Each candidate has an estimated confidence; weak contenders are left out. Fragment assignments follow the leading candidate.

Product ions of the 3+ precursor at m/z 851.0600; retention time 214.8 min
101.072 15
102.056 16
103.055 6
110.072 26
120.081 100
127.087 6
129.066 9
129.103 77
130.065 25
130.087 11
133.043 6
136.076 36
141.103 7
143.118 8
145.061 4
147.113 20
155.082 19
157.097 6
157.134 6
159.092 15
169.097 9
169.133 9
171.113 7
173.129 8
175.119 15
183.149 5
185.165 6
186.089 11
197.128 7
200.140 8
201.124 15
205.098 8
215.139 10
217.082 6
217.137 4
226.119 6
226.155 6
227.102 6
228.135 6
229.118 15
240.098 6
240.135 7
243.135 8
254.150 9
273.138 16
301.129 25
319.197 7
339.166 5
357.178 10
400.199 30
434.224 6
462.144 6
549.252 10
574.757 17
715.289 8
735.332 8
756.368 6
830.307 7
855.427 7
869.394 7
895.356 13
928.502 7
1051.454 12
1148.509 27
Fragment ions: {"Q immonium": 101.072, "E immonium": 102.056, "F immonium": 120.081, "int(PG-CO)": 127.087, "y(1)-H2O": 129.103, "y(1)-NH3": 130.087, "C(cam) immonium": 133.043, "int(SG)": 145.061, "y(1)": 147.113, "int(PG)": 155.082, "int(GV)": 157.097, "W immonium": 159.092, "int(GQ)": 186.089, "y(2)-H2O": 200.140, "y(2)-NH3": 201.124, "int(ES)": 217.082, "int(QV)": 228.135, "int(VE)": 229.118, "int(PGV)": 254.150, "a(2)": 273.138, "b(2)": 301.129, "y(3)": 319.197, "int(VEQ-H2O)": 339.166, "int(VEQ)": 357.178, "b(3)": 400.199, "y(4)": 434.224, "int(C[+57.0215]WD)": 462.144, "y(5)": 549.252, "y(10)++": 574.757, "int(PGVC[+57.0215]WD)": 715.289, "y(6)": 735.332, "b(6)": 756.368, "b(7)": 855.427, "y(7)": 895.356, "y(9)": 1051.454, "y(10)": 1148.509}
Call: NWVVEQVESGQFPGVC[+57.0215]WDDTAK
Certainty: 99%
Molecular formula: C113H163N29O37S
Bond coverage: 12 of 21

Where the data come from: The biological material was derived from Homo sapiens. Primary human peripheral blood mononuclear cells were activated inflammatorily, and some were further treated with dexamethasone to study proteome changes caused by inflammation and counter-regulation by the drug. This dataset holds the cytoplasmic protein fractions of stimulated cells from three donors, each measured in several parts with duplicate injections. Sample details: material: peripheral blood mononuclear cells; treatment: inflammatory stimulation; extract: cytoplasmic protein fraction; method: Q Exactive, shotgun LC-MS/MS. Protease: trypsin. The technique used to fragment the peptides was HCD.